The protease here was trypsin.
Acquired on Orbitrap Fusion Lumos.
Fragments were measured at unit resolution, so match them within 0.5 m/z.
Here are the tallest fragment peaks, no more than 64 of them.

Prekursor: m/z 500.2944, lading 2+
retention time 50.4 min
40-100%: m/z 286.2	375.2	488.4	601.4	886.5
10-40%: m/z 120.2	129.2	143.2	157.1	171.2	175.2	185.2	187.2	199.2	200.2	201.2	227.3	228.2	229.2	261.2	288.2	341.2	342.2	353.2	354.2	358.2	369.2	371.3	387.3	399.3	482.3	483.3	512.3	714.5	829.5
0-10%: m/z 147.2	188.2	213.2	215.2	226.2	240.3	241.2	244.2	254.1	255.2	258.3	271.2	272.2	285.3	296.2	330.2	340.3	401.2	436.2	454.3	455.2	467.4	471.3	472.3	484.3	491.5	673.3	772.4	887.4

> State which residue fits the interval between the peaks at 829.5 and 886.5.
Delta = 57.0; match: glycine (G) (residue mass 57.0).

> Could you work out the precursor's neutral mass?
Using (m/z − 1.00728) × 2, the mass is 998.574 Da.

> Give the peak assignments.
147.2 → y1
261.2 → y2
375.2 → y3
488.4 → y4
601.4 → y5
714.5 → y6
829.5 → y7
886.5 → y8
171.2 → b2
286.2 → b3
399.3 → b4
512.3 → b5
244.2 → y2-NH3
471.3 → y4-NH3
143.2 → a2
258.3 → a3
371.3 → a4
358.2 → y3-NH3 or y6 2+
491.5 → precursor-H2O 2+
887.4 → y8 M+1

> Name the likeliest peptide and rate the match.
LGDLLLNNK (confidence 0.99)

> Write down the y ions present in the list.
y1, y2, y3, y4, y5, y6, y7 and y8.

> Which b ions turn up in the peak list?
b2, b3, b4 and b5.

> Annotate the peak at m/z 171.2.
Identity of m/z 171.2: b2 - the first 2 residues (LG), charge 1+.